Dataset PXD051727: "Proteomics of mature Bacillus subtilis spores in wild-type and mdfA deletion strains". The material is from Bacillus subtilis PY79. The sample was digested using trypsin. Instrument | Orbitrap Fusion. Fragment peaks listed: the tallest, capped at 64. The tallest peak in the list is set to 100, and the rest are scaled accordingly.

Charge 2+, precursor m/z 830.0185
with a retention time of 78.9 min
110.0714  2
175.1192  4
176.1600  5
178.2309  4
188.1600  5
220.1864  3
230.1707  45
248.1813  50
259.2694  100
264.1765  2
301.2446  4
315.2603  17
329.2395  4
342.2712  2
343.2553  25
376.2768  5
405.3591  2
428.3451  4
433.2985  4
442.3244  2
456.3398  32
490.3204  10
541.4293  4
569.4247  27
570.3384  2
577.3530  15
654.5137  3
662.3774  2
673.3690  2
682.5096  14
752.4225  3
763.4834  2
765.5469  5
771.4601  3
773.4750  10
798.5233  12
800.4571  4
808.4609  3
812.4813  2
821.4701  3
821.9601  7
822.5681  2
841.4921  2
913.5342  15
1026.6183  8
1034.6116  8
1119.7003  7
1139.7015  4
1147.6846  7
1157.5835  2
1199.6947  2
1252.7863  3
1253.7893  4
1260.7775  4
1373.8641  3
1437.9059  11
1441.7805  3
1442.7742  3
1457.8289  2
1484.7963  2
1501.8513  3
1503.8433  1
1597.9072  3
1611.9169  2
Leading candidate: (+229.16)-ILLLM(+15.99)GPVSGGK(+229.16)
Match probability: 99%
Molecular formula: C70[13C]8H137N15[15N]2O19S | Calculated mass: 1658.0206 Da | Mass error: +1.1 ppm | Bonds covered: 9 of 11 | From protein: ATP-dependent protease PrkA (prkA, P39134) | Taxon: Bacillus subtilis
Fragment matches:
m/z 376.2768: y1
m/z 433.2985: y2
m/z 490.3204: y3
m/z 577.3530: y4
m/z 773.4750: y6
m/z 343.2553: b1
m/z 456.3398: b2
m/z 569.4247: b3
m/z 682.5096: b4
m/z 812.4813: y7-H2O
m/z 913.5342: y8-CH4SO
m/z 1026.6183: y9-CH4SO
m/z 1139.7015: y10-CH4SO
m/z 1252.7863: y11-CH4SO
m/z 765.5469: b5-CH4SO
m/z 822.5681: b6-CH4SO
m/z 315.2603: a1
m/z 428.3451: a2
m/z 541.4293: a3
m/z 654.5137: a4
m/z 230.1707: cleaved tag
m/z 1253.7893: y11-CH4SO isotope